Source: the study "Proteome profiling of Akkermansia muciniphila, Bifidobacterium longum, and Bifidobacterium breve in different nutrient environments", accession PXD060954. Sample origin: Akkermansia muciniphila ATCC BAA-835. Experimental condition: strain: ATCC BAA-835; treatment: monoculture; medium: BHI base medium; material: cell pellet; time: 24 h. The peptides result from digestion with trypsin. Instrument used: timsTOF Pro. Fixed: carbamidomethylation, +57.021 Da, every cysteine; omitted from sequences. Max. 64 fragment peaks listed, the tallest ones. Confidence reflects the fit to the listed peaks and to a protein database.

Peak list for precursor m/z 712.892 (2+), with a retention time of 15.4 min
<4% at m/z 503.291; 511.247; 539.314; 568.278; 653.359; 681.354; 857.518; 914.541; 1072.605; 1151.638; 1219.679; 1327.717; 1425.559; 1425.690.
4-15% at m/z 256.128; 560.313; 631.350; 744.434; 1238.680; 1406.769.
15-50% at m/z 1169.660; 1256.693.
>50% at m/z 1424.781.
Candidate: PASPGTGLIAGNTIR
Estimated confidence: firm, 99%
Share of listed intensity explained: 92% | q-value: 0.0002 | Protein match: Small ribosomal subunit protein uS5 (rpsE, B2UQM7) | Position in protein: 94-108
Peak assignments: 256.128 b3 | 503.291 y4 | 511.247 b6 | 539.314 internal PGTGLI | 560.313 y5 | 631.350 y6 | 653.359 a8 | 681.354 b8 | 744.434 y7 | 857.518 y8 | 914.541 y9 | 1072.605 y11 | 1169.660 y12 | 1238.680 y13-H2O | 1256.693 y13 | 1327.717 y14 | 1424.781 parent